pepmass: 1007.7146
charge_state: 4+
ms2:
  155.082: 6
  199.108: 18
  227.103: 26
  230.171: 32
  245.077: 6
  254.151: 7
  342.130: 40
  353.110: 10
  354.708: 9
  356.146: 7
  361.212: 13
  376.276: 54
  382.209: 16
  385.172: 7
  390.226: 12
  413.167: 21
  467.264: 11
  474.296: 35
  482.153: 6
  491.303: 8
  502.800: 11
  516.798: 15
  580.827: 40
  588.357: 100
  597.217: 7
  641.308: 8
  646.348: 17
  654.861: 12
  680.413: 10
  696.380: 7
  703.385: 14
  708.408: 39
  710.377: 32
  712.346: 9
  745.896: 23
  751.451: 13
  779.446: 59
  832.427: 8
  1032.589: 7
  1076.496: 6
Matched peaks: 376.276 [y1]; 491.303 [y2]; 588.357 [y3]; 703.385 [y4]; 832.427 [y5]; 1076.496 [y7]; 361.212 [b1]; 474.296 [b2]; 708.408 [b4]; 354.708 [b4++]; 779.446 [b5]; 390.226 [b5++]; 467.264 [b7++]; 1032.589 [b8]; 516.798 [b8++]; 580.827 [b9++]; 646.348 [b10++]; 710.377 [b11++]; 745.896 [b12++]; 680.413 [a4]; 751.451 [a5]; 155.082 [internal-PG]; 199.108 [internal-PE-CO]; 227.103 [internal-PE]; 245.077 [internal-ED]; 254.151 [internal-PGV]; 342.130 [internal-PED]; 356.146 [internal-PEE]; 382.209 [internal-PGVQ]; 413.167 [internal-PEDA]; 641.308 [internal-PGVQMQ]; 230.171 [tag ion]
Peptide candidates:
1. [TMT6plex]-MLPHAPGVQMQAIPEDAIPEES[Phospho]GDEDEEDPDK[TMT6plex] | 99%
Modifications: a TMT 6/10/11-plex tag on the N-terminus, phosphorylation on S22 and a TMT 6/10/11-plex tag on K32
Formula: C162[13C]8H266N39[15N]2O65PS2
Error: +3.4 ppm
Explained intensity: 91%
Bonds covered: 16 of 31
Order not shown by the fragments: P3-H4, P6-G7, I13-E25, D26-E27

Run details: The biological source of the sample is Mus musculus. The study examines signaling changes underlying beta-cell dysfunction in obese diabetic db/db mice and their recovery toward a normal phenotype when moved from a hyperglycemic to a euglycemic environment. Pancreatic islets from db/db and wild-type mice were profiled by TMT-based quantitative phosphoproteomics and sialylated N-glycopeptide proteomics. Experimental condition: strain: C57BL/6J; material: pancreatic islets.